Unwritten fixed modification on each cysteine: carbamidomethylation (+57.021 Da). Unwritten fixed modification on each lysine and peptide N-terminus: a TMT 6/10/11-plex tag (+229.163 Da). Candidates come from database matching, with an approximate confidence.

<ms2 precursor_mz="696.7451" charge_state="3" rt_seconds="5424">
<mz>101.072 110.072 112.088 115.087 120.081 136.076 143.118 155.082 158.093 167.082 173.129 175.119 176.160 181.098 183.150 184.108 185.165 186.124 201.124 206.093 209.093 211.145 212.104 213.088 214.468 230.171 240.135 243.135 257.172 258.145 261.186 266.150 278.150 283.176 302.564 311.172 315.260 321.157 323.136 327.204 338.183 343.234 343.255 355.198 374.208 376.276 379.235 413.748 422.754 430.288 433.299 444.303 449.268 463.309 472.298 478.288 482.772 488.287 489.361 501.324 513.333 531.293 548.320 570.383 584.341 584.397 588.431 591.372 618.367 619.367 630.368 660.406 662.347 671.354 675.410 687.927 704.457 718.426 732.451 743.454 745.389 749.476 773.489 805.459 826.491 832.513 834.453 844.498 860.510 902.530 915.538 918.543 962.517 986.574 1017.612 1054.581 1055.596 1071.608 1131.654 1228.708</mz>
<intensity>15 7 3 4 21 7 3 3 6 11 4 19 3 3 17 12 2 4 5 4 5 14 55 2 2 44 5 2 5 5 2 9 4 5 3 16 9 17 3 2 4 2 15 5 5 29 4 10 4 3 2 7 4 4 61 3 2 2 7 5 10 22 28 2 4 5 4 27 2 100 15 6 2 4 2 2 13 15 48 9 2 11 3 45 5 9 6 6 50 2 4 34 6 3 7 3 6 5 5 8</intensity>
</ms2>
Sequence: LEFIQPNVISGIPIYR, confident, 99%
Precursor mass error: +7.3 ppm | Intensity explained: 75% | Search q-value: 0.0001 | Precursor neutral mass: 2087.213 Da | Residues whose order the peaks leave open: G11-I12, P13-I14
Peak annotations: 175.119 [y1], 338.183 [y2], 548.320 [y4], 718.426 [y6], 805.459 [y7], 918.543 [y8], 1017.612 [y9], 1131.654 [y10], 1228.708 [y11], 343.255 [b1], 472.298 [b2], 619.367 [b3], 732.451 [b4], 860.510 [b5], 1071.608 [b7], 158.093 [y1-NH3], 321.157 [y2-NH3], 531.293 [y4-NH3], 266.150 [y4-NH3++], 1054.581 [b7-NH3], 315.260 [a1], 444.303 [a2], 591.372 [a3], 704.457 [a4], 832.513 [a5], 173.129 [internal-IS-CO], 183.150 [internal-IP-CO], 184.108 [internal-PN-CO], 201.124 [internal-IS], 211.145 [internal-IP], 212.104 [internal-PN], 240.135 [internal-ISG-H2O], 258.145 [internal-ISG], 311.172 [internal-PNV], 327.204 [internal-NVI], 355.198 [internal-SGIP], 374.208 [internal-PIY], 101.072 [immonium Q], 112.088 [immonium R-NH3], 120.081 [immonium F], 136.076 [immonium Y], 230.171 [intact tag]

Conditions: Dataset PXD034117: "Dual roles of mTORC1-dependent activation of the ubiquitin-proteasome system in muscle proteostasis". Species sampled: Mus musculus. The sample: material: skeletal muscle. enzyme=trypsin. Tandem mass spectra were obtained on Q Exactive HF.